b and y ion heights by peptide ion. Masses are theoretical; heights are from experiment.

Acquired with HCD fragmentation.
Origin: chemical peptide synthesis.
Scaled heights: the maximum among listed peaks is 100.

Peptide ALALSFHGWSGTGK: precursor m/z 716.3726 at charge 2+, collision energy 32
147.113 12 y1
185.128 92 b2
204.134 27 y2
256.166 100 b3
305.182 9 y3
362.203 14 y4
369.250 6 b4
415.201 18 y8(2+)
449.235 24 y5
456.282 5 b5
488.735 7 y9(2+)
532.251 20 y10(2+)
588.793 24 y11(2+)
603.350 1 b6
624.312 36 y12(2+)
635.315 13 y6
680.854 10 y13(2+)
692.336 54 y7
740.409 6 b7
797.430 4 b8
829.395 37 y8
976.464 20 y9
983.510 3 b9
1063.496 46 y10
1070.542 2 b10
1127.563 2 b11
1176.580 13 y11
1228.611 2 b12
1247.617 16 y12
1285.632 2 b13

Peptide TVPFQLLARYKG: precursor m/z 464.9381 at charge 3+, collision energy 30
201.123 43 b2
204.134 7 y2
262.153 3 y4(2+)
354.214 2 y6(2+)
367.198 3 y3
410.756 4 y7(2+)
474.785 20 y8(2+)
523.299 9 y4
548.319 47 y9(2+)
594.336 38 y5
595.340 10 b10(2+)
596.846 100 y10(2+)
707.420 47 y6
820.504 49 y7
948.562 48 y8
1095.631 17 y9

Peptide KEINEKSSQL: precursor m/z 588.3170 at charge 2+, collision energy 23
258.145 14 b2
260.160 16 y2
347.193 8 y3
371.229 25 b3
434.225 13 y4
485.272 13 b4
522.770 92 b9(2+)
562.320 20 y5
614.314 31 b5
691.362 15 y6
742.409 27 b6
805.405 46 y7
829.441 14 b7
916.473 27 b8
918.489 83 y8
1047.532 100 y9

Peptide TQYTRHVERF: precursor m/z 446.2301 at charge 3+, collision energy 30
230.114 13 b2
322.187 3 y2
344.182 1 y5(2+)
422.233 3 y6(2+)
451.230 4 y3
472.757 15 y7(2+)
550.298 5 y4
554.288 100 y8(2+)
618.318 26 y9(2+)
787.385 1 b6

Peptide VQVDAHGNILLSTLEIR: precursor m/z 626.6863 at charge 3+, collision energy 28
175.119 5 y1
228.134 39 b2
288.203 16 y2
327.203 4 b3
359.708 1 y6(2+)
411.199 18 b8(2+)
417.246 12 y3
467.741 25 b9(2+)
524.283 12 b10(2+)
530.330 20 y4
580.825 3 b11(2+)
624.341 3 b12(2+)
631.377 30 y5
650.326 1 b6
683.396 11 y12(2+)
707.347 13 b7
718.409 100 y6
718.915 11 y13(2+)
776.428 15 y14(2+)
821.390 21 b8
825.962 84 y15(2+)
831.493 93 y7
889.992 11 y16(2+)
934.474 44 b9
944.578 26 y8
1047.558 28 b10
1057.662 1 y9
1160.642 3 b11
1171.704 3 y10
1228.726 8 y11